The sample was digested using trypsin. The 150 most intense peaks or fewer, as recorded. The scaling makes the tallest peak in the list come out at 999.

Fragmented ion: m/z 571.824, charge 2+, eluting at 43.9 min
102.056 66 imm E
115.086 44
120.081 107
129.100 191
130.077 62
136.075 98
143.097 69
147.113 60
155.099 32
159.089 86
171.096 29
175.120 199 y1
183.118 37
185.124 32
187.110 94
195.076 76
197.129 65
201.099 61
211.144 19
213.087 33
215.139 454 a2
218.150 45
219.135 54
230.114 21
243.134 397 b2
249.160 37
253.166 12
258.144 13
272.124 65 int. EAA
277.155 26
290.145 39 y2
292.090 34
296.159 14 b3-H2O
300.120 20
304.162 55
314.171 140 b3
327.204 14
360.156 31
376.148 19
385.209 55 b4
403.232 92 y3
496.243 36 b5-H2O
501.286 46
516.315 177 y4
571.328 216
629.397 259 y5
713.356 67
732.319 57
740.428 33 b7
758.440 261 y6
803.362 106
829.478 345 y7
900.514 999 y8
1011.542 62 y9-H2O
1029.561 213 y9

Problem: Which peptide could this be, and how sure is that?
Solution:
1. LEAAELLIDR (confidence 99%)